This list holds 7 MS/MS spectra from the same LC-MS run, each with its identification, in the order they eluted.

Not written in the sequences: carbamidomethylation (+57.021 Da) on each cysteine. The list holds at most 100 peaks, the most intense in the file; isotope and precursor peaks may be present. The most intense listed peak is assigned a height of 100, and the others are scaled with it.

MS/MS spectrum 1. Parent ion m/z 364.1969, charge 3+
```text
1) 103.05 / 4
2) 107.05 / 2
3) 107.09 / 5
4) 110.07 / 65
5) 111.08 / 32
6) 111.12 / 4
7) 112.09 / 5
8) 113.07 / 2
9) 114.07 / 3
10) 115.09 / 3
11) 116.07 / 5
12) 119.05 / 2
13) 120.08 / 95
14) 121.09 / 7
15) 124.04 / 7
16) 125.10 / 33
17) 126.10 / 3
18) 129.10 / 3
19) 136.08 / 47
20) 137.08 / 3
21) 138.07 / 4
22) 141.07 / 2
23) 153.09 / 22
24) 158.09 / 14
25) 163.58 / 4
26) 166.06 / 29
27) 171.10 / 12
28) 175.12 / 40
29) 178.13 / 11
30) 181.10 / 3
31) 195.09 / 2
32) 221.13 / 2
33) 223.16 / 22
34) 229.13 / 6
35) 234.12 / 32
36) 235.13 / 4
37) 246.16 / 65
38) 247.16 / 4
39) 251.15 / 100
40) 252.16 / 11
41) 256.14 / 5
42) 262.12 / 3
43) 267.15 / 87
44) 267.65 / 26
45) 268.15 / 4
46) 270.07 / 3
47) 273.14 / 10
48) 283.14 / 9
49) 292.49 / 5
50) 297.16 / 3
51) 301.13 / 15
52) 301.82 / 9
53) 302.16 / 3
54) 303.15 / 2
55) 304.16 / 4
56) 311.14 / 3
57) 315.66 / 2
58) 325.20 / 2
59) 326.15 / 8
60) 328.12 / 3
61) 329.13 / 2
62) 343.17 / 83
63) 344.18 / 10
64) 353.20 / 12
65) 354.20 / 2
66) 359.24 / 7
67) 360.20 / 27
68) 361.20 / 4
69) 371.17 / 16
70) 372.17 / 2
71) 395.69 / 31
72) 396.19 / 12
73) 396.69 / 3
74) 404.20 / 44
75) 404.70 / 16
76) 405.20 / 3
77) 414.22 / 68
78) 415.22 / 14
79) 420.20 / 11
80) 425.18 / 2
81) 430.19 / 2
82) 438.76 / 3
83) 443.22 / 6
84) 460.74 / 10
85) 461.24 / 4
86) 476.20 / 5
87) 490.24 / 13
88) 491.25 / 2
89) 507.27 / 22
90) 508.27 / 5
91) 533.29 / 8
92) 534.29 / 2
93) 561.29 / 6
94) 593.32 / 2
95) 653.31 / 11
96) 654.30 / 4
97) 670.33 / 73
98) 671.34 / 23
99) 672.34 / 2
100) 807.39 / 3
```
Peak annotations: 175.12: y1 | 246.16: y2 | 360.20: y3 | 507.27: y4 | 670.33: y5 | 807.39: y6 | 404.20: y6++ | 460.74: y7++ | 158.09: y1-NH3 | 229.13: y2-NH3 | 343.17: y3-NH3 | 490.24: y4-NH3 | 653.31: y5-NH3 | 395.69: y6-NH3++ | 414.22: b6-H2O++ | 223.16: int. LH-CO | 234.12: int. FN-CO | 251.15: int. LH | 262.12: int. FN | 273.14: int. HY-CO | 283.14: int. YF-CO | 301.13: int. HY | 311.14: int. YF | 561.29: int. LHYF | 110.07: imm H | 112.09: imm R-NH3 | 120.08: imm F | 136.08: imm Y | 121.09: imm F M+1 | 137.08: imm Y M+1 | 235.13: int. FN-CO M+1 | 247.16: y2 M+1 | 252.16: int. LH M+1 | 344.18: y3-NH3 M+1 | 361.20: y3 M+1 | 396.19: y6-NH3++ M+1 | 396.69: y6-NH3++ M+2 | 404.70: y6++ M+1 | 405.20: y6++ M+2 | 461.24: y7++ M+1 | 491.25: y4-NH3 M+1 | 508.27: y4 M+1 | 671.34: y5 M+1 | 672.34: y5 M+2
Top candidate: (+42.01)-KLHYFNAR 85%
Modifications: acetylation on the N-terminus
Molecular formula: C51H75N15O12
Precursor error: -2.8 ppm
Explained intensity: 69%
From protein: Glutathione S-transferase A1 (GSTA1, P08263)
Precursor neutral mass: 1089.569 Da

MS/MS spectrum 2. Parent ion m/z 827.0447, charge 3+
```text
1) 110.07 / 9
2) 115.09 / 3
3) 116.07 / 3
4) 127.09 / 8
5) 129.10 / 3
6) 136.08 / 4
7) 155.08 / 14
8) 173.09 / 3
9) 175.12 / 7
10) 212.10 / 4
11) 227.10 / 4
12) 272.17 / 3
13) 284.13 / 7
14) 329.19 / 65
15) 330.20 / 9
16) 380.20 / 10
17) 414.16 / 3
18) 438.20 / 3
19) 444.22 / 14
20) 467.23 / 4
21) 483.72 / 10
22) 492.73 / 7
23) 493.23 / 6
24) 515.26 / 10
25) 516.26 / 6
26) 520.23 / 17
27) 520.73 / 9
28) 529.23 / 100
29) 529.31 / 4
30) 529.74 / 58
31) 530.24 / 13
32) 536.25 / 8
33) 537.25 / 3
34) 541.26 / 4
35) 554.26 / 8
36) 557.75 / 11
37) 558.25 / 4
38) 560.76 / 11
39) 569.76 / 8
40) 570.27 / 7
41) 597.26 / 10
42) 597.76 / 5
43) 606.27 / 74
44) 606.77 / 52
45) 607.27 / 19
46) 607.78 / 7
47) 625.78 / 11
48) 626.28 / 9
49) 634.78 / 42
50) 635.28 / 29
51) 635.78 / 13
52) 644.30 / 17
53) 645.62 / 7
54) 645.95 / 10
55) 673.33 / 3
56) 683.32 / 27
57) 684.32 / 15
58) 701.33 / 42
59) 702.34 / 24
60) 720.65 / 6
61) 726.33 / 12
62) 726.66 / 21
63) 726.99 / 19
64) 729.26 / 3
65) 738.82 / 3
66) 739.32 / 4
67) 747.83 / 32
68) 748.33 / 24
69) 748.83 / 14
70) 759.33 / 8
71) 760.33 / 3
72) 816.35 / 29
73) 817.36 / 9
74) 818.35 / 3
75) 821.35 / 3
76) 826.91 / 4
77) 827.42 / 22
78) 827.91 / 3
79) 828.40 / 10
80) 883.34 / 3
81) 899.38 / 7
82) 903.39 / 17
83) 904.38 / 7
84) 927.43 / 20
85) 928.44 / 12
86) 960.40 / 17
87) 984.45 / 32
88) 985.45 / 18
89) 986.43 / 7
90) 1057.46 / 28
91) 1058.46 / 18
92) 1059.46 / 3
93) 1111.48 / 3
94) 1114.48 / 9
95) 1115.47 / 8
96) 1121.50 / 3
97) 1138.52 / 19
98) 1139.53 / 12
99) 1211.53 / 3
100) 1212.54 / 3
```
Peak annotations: 175.12: y1 | 272.17: y2 | 329.19: y3 | 444.22: y4 | 515.26: y5 | 644.30: y6 | 759.33: y7 | 816.35: y8 | 903.39: y9 | 960.40: y10 | 1057.46: y11 | 529.23: y11++ | 1114.48: y12 | 557.75: y12++ | 1211.53: y13 | 606.27: y13++ | 634.78: y14++ | 747.83: y16++ | 821.35: y17++ | 520.23: y11-H2O++ | 597.26: y13-H2O++ | 597.76: y13-NH3++ | 625.78: y14-H2O++ | 738.82: y16-H2O++ | 739.32: y16-NH3++ | 899.38: y19-H2O++ | 127.09: int. GP-CO | 155.08: int. GP | 212.10: int. GPG | 227.10: int. PE | 284.13: int. PEG | 380.20: int. LEH | 414.16: int. PGSGD | 438.20: int. PEGPG | 467.23: int. LEHS | 110.07: imm H | 330.20: y3 M+1 | 520.73: y11-H2O++ M+1 | 529.74: y11++ M+1 | 530.24: y11++ M+2 | 558.25: y12++ M+1 | 606.77: y13++ M+1 | 607.27: y13++ M+2 | 607.78: y13++ M+3 | 626.28: y14-H2O++ M+1 | 635.28: y14++ M+1 | 635.78: y14++ M+2 | 748.33: y16++ M+1 | 748.83: y16++ M+2 | 760.33: y7 M+1 | 817.36: y8 M+1 | 818.35: y8 M+2 | 904.38: y9 M+1 | 1058.46: y11 M+1 | 1059.46: y11 M+2 | 1115.47: y12 M+1
Top candidate: QRLEHSSFPEGPGPGSGDEAN(+0.98)GPR 90%
Modifications: deamidation on N21
Molecular formula: C103H155N33O39
Precursor error: -1.5 ppm
Explained intensity: 67%
From protein: Spectrin beta chain, non-erythrocytic 2 (SPTBN2, O15020)
Precursor neutral mass: 2478.112 Da

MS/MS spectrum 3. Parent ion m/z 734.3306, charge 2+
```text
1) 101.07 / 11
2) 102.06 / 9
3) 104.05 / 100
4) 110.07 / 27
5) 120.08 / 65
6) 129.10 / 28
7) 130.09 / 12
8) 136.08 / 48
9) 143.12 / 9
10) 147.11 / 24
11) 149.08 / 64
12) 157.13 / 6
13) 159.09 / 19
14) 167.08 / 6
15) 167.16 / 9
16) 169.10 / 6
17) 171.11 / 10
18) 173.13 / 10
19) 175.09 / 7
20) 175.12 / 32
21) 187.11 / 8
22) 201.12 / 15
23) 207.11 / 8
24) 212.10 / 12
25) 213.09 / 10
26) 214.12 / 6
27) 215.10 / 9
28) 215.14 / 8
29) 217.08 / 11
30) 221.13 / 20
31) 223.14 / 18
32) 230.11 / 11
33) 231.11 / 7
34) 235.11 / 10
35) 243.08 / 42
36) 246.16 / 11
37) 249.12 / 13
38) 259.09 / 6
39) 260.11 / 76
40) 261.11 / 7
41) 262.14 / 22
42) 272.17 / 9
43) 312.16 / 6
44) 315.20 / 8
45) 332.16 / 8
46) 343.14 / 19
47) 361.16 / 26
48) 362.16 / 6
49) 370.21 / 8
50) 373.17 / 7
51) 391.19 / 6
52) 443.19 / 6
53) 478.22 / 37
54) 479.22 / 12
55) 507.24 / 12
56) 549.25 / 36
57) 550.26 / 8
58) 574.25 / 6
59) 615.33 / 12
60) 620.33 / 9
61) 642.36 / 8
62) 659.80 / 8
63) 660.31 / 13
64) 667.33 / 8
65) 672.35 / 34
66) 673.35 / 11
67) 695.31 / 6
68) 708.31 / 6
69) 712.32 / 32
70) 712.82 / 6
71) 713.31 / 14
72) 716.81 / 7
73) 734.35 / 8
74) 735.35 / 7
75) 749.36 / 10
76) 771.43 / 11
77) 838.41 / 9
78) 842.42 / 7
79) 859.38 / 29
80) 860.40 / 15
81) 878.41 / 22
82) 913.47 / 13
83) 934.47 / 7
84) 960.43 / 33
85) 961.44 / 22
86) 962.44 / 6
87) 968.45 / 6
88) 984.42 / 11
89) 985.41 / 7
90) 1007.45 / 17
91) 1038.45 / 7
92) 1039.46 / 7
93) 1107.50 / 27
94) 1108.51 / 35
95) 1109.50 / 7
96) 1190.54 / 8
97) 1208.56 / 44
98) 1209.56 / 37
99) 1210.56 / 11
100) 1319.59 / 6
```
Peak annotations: 147.11: y1 | 262.14: y2 | 391.19: y3 | 478.22: y4 | 549.25: y5 | 712.32: y6 | 859.38: y7 | 960.43: y8 | 1107.50: y9 | 1208.56: y10 | 260.11: b2 | 361.16: b3 | 129.10: y1-H2O | 130.09: y1-NH3 | 373.17: y3-H2O | 1190.54: y10-H2O | 1319.59: y11-NH3 | 659.80: y11-H2O++ | 243.08: b2-NH3 | 343.14: b3-H2O | 207.11: int. YA-CO | 212.10: int. QT-H2O | 217.08: int. SE | 221.13: int. TF-CO | 230.11: int. QT | 231.11: int. TF-H2O | 235.11: int. YA | 249.12: int. TF | 101.07: imm Q | 102.06: imm E | 104.05: imm M | 120.08: imm F | 136.08: imm Y | 261.11: b2 M+1 | 362.16: b3 M+1 | 479.22: y4 M+1 | 550.26: y5 M+1 | 660.31: y11-H2O++ M+1 | 713.31: y6 M+1 | 961.44: y8 M+1 | 962.44: y8 M+2 | 1108.51: y9 M+1 | 1109.50: y9 M+2 | 1209.56: y10 M+1 | 1210.56: y10 M+2
Top candidate: MQTFTFYASEDK 99%
Modifications: none
Molecular formula: C66H94N14O22S
Precursor error: +5.4 ppm
Explained intensity: 62%
From protein: Betaine--homocysteine S-methyltransferase 1 (BHMT, Q93088)
Precursor neutral mass: 1466.647 Da

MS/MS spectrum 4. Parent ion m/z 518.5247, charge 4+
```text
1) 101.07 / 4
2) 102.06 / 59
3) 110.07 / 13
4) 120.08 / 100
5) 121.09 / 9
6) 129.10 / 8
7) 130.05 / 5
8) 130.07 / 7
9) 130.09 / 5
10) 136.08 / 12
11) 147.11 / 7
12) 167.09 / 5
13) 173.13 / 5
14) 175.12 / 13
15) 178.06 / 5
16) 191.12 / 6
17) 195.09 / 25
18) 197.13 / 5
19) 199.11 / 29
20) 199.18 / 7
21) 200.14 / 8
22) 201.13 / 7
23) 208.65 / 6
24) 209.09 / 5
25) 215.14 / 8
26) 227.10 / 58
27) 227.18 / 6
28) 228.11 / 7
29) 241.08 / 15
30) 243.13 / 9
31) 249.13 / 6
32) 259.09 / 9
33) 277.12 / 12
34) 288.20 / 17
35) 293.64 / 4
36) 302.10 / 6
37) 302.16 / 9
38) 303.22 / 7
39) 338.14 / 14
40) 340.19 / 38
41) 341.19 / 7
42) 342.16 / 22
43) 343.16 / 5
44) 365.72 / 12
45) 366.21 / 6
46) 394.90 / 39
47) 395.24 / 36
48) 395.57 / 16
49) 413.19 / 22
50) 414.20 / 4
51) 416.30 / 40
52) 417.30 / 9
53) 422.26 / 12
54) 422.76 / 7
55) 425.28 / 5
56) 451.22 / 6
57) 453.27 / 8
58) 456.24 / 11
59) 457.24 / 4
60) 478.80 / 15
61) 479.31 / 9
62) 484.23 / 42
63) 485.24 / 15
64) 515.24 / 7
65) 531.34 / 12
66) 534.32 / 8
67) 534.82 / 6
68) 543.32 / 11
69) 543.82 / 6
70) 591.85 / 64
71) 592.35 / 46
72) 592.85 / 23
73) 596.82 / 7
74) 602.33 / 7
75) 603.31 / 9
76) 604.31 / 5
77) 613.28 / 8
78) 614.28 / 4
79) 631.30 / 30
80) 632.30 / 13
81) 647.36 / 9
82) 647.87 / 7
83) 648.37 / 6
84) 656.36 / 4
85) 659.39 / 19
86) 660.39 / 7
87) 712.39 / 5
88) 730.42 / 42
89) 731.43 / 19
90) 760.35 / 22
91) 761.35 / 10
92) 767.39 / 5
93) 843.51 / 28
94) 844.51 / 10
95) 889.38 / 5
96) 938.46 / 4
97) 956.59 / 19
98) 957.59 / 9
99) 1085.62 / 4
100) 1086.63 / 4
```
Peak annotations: 147.11: y1 | 303.22: y2 | 416.30: y3 | 208.65: y3++ | 659.39: y5 | 730.42: y6 | 365.72: y6++ | 843.51: y7 | 422.26: y7++ | 956.59: y8 | 478.80: y8++ | 543.32: y9++ | 591.85: y10++ | 394.90: y10+++ | 656.36: y11++ | 195.09: b2 | 342.16: b3 | 413.19: b4 | 484.23: b5 | 631.30: b6 | 760.35: b7 | 889.38: b8 | 129.10: y1-H2O | 130.09: y1-NH3 | 200.14: y3-NH3++ | 534.32: y9-H2O++ | 647.36: y11-H2O++ | 167.09: a2 | 456.24: a5 | 603.31: a6 | 199.11: int. EP-CO | 199.18: int. LL-CO | 209.09: int. EP-H2O | 215.14: int. EL-CO | 227.10: int. EP | 227.18: int. LL | 241.08: int. EE-H2O | 243.13: int. EL | 249.13: int. FE-CO | 259.09: int. EE | 277.12: int. FE | 340.19: int. PEL | 453.27: int. PELL | 101.07: imm Q | 102.06: imm E | 110.07: imm H | 120.08: imm F | 121.09: imm F M+1 | 228.11: int. EP M+1 | 341.19: int. PEL M+1 | 343.16: b3 M+1 | 366.21: y6++ M+1 | 395.24: y10+++ M+1 | 395.57: y10+++ M+2 | 414.20: b4 M+1 | 417.30: y3 M+1 | 422.76: y7++ M+1 | 457.24: a5 M+1 | 479.31: y8++ M+1 | 485.24: b5 M+1 | 534.82: y9-H2O++ M+1 | 543.82: y9++ M+1 | 592.35: y10++ M+1 | 592.85: y10++ M+2 | 604.31: a6 M+1 | 632.30: b6 M+1 | 647.87: y11-H2O++ M+1 | 648.37: y11-H2O++ M+2 | 660.39: y5 M+1 | 731.43: y6 M+1 | 761.35: b7 M+1 | 844.51: y7 M+1 | 957.59: y8 M+1
Top candidate: GHFAAFEEPELLAQDIRK 99%
Modifications: none
Molecular formula: C94H143N25O28
Precursor error: +7.8 ppm
Explained intensity: 87%
From protein: Epoxide hydrolase 1 (EPHX1, P07099)
Precursor neutral mass: 2070.070 Da

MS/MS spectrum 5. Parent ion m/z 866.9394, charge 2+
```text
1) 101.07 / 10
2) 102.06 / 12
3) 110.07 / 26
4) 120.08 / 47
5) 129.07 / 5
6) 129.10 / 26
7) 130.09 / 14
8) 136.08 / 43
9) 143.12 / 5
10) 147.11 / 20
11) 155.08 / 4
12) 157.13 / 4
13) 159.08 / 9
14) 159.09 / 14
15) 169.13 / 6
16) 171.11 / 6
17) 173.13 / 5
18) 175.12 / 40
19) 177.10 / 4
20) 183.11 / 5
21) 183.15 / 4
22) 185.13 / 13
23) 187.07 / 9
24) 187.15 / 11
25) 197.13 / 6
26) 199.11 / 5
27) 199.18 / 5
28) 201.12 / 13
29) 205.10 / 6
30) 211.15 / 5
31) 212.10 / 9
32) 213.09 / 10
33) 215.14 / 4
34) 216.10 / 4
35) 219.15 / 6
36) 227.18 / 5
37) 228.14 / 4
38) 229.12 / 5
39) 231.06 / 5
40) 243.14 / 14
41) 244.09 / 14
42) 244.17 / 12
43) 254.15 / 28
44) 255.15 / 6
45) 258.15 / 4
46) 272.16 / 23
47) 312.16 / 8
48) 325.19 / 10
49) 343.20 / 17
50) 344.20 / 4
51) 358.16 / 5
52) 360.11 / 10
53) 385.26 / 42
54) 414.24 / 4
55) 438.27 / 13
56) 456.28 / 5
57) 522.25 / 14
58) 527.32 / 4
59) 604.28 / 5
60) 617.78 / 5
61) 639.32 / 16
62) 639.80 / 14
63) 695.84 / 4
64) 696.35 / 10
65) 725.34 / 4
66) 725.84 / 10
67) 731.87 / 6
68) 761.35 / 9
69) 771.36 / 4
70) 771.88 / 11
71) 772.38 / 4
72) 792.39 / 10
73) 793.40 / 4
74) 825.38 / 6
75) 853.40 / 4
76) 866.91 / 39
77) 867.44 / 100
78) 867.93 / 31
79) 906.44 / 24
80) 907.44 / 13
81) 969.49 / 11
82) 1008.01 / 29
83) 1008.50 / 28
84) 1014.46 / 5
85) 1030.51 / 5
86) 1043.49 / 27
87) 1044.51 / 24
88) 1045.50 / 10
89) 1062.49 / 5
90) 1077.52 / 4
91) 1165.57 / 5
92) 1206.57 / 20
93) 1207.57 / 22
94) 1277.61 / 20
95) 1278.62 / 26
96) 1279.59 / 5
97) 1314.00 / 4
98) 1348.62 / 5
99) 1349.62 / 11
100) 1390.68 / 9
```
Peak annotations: 175.12: y1 | 385.26: y3 | 792.39: y6 | 906.44: y7 | 1043.49: y8 | 522.25: y8++ | 1206.57: y9 | 1277.61: y10 | 1390.68: y11 | 695.84: y11++ | 159.08: b2 | 272.16: b3 | 343.20: b4 | 456.28: b5 | 527.32: b6 | 1348.62: b12 | 254.15: b3-H2O | 325.19: b4-H2O | 438.27: b5-H2O | 244.17: a3 | 358.16: int. EDL | 102.06: imm E | 110.07: imm H | 136.08: imm Y | 255.15: b3-H2O M+1 | 344.20: b4 M+1 | 907.44: y7 M+1 | 1207.57: y9 M+1 | 1278.62: y10 M+1
Top candidate: ASLALAYHNYEDLPR 99%
Modifications: none
Molecular formula: C78H117N21O24
Precursor error: +3.6 ppm
Explained intensity: 39%
From protein: Bile acid-CoA:amino acid N-acyltransferase (BAAT, Q14032)
Precursor neutral mass: 1731.864 Da

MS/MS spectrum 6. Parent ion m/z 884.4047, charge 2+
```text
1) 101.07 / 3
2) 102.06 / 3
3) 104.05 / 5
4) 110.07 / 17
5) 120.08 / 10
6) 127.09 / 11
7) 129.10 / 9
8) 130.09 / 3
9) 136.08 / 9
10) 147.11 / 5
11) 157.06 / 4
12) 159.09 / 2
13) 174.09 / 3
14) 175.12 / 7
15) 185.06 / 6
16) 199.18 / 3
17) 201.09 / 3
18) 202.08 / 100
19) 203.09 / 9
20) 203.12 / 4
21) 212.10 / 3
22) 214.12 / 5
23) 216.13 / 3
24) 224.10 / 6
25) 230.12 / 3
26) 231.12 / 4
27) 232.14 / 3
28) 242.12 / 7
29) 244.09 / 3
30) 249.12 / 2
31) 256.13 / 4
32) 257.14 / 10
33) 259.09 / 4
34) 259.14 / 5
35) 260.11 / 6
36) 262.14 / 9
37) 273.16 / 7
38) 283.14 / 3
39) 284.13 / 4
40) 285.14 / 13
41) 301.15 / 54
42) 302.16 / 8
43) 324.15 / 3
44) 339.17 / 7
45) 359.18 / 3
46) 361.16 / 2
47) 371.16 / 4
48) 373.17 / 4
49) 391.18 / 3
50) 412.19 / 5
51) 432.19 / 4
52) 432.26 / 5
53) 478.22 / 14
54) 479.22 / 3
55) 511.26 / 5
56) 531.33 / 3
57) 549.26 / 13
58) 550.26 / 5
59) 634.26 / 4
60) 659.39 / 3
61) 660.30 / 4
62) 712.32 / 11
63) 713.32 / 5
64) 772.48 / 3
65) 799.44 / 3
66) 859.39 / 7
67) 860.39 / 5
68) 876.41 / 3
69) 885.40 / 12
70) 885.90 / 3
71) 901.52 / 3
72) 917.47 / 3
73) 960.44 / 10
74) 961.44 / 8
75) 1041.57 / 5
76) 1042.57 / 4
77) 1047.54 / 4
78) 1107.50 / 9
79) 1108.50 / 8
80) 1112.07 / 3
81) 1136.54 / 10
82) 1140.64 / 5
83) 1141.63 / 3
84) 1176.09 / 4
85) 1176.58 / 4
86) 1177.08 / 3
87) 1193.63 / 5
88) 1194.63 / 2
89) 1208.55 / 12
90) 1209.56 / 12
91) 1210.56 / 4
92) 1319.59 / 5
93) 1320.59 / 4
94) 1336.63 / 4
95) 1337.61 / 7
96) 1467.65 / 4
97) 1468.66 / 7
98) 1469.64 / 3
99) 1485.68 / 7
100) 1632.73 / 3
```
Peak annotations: 147.11: y1 | 262.14: y2 | 391.18: y3 | 478.22: y4 | 549.26: y5 | 712.32: y6 | 859.39: y7 | 960.44: y8 | 1107.50: y9 | 1208.55: y10 | 1467.65: y12 | 202.08: b2 | 301.15: b3 | 432.19: b4 | 129.10: y1-H2O | 130.09: y1-NH3 | 373.17: y3-H2O | 1319.59: y11-NH3 | 660.30: y11-NH3++ | 185.06: b2-NH3 | 283.14: b3-H2O | 284.13: b3-NH3 | 174.09: a2 | 273.16: a3 | 203.12: int. VM-CO | 212.10: int. QT-H2O | 214.12: int. NV | 230.12: int. QT | 231.12: int. VM | 249.12: int. TF | 260.11: int. MQ | 359.18: int. VMQ | 361.16: int. MQT | 412.19: int. TFY | 101.07: imm Q | 102.06: imm E | 104.05: imm M | 120.08: imm F | 136.08: imm Y | 203.09: b2 M+1 | 302.16: b3 M+1 | 479.22: y4 M+1 | 550.26: y5 M+1 | 713.32: y6 M+1 | 860.39: y7 M+1 | 961.44: y8 M+1 | 1108.50: y9 M+1 | 1209.56: y10 M+1 | 1210.56: y10 M+2 | 1320.59: y11-NH3 M+1
Top candidate: SNVMQTFTFYASEDK 99%
Modifications: none
Molecular formula: C78H114N18O27S
Precursor error: +7.2 ppm
Explained intensity: 64%
From protein: Betaine--homocysteine S-methyltransferase 1 (BHMT, Q93088)
Precursor neutral mass: 1766.795 Da

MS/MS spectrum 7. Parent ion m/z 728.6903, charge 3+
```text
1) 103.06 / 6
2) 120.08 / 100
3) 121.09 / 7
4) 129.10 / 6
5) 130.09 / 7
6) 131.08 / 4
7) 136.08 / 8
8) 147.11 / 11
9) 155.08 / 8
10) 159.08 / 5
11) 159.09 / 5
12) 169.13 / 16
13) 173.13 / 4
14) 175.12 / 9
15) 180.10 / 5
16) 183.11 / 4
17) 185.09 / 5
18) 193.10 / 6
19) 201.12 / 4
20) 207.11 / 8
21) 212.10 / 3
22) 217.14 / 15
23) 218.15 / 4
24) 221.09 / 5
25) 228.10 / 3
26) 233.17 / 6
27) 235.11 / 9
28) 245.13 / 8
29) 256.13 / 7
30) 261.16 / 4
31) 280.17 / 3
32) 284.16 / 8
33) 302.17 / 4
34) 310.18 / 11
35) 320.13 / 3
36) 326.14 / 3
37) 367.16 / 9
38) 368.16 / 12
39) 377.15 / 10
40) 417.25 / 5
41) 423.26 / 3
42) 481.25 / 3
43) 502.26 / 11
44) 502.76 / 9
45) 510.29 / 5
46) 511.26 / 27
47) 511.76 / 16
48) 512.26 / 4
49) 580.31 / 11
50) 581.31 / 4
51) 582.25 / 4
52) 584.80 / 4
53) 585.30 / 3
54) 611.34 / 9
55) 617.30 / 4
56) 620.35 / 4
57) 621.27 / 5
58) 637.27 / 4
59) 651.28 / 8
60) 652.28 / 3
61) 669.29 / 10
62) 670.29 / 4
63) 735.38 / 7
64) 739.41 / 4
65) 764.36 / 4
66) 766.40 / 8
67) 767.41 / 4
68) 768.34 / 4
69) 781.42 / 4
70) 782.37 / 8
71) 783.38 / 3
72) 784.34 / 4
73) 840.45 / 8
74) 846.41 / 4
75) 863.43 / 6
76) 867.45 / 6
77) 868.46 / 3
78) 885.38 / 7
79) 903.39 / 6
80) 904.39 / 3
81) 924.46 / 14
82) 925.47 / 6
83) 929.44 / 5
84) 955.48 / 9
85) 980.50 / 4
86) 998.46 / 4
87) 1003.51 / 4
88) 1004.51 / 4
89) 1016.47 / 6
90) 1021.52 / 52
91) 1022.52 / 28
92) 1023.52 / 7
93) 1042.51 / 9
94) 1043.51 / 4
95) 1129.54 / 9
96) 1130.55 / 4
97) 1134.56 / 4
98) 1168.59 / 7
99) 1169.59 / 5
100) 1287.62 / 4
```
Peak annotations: 175.12: y1 | 417.25: y3 | 580.31: y4 | 766.40: y5 | 867.45: y6 | 924.46: y7 | 1021.52: y8 | 511.26: y8++ | 1168.59: y9 | 584.80: y9++ | 235.11: b2 | 903.39: b9 | 1016.47: b10 | 1003.51: y8-H2O | 502.26: y8-H2O++ | 885.38: b9-H2O | 998.46: b10-H2O | 207.11: a2 | 131.08: int. GT-CO | 155.08: int. PG | 159.08: int. GT | 173.13: int. SL-CO | 183.11: int. SL-H2O | 185.09: int. SP | 201.12: int. SL | 233.17: int. LF-CO | 256.13: int. PGT | 261.16: int. LF | 367.16: int. PPGD | 582.25: int. PPGDTN | 120.08: imm F | 136.08: imm Y | 159.09: imm W | 121.09: imm F M+1 | 502.76: y8-H2O++ M+1 | 511.76: y8++ M+1 | 512.26: y8++ M+2 | 581.31: y4 M+1 | 585.30: y9++ M+1 | 868.46: y6 M+1 | 904.39: b9 M+1 | 925.47: y7 M+1 | 1004.51: y8-H2O M+1 | 1022.52: y8 M+1 | 1023.52: y8 M+2 | 1169.59: y9 M+1
Top candidate: FSPPGDTNSLFPGTWYLER 99%
Modifications: none
Molecular formula: C102H142N24O30
Precursor error: +7.6 ppm
Explained intensity: 59%
From protein: Hydroxymethylglutaryl-CoA synthase, mitochondrial (HMGCS2, P54868)
Precursor neutral mass: 2183.049 Da

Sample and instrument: The sample derives from Homo sapiens. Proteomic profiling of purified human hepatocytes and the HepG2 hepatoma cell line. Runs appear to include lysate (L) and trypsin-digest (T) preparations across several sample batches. Sample details: method: Q Exactive, LC-MS/MS. Precursor fragmentation: HCD.